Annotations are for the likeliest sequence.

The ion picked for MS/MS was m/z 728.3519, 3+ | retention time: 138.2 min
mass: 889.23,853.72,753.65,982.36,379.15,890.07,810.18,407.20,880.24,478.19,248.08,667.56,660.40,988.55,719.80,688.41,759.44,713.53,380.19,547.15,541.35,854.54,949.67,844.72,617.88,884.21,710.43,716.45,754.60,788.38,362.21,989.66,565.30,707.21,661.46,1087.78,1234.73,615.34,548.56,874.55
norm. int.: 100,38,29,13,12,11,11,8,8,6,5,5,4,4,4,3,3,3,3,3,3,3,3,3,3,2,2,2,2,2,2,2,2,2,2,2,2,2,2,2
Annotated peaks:
m/z 541.35: y5
m/z 688.41: y6 +F
m/z 759.44: y7 +A
m/z 874.55: y8 +D
m/z 988.55: y9 +N
m/z 1234.73: y11 +FV
m/z 617.88: y11++
m/z 667.56: y12++ +V
m/z 753.65: y14++ +GD
m/z 810.18: y15++ +L
m/z 853.72: y16++ +S
m/z 889.23: y17++ +A
m/z 982.36: y18++ +W
m/z 407.20: b2 +(+57.02)-YW
m/z 478.19: b3 +A
m/z 565.30: b4 +S
m/z 949.67: b8
m/z 880.24: y17-H2O++
m/z 660.40: b5-H2O
m/z 379.15: a2
m/z 661.46: b5-H2O 13C
m/z 989.66: y9 13C
Best match: (+57.02)-YWASLGDVFVNDAFGTAHR
Confidence in the match: 0.85
Modifications: carbamidomethylation on the N-terminus; Molecular formula: C100H139N27O29; Precursor mass error: +4.9 ppm; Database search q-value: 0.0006; Protein: Phosphoglycerate kinase (pgk, A6QF82); Species: Staphylococcus aureus; Precursor neutral mass: 2182.034 Da; Stretches of unproven order: G6-D7, F9-V10, G15-R19

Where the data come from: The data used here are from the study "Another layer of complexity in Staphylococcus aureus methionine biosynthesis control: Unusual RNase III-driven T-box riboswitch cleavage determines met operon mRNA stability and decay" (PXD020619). organism=Staphylococcus aureus subsp. aureus str. Newman. Conditions of this sample: strain: Newman; material: cells; medium: chemically defined medium without methionine; treatment: methionine addition after methionine deprivation; dose: 10 mM methionine; time: 240 min after methionine addition; method: Orbitrap Elite, label-free. The peptides result from digestion with trypsin. The fragments were produced by CID. Fragments were measured at unit resolution, so match them within 0.5 m/z.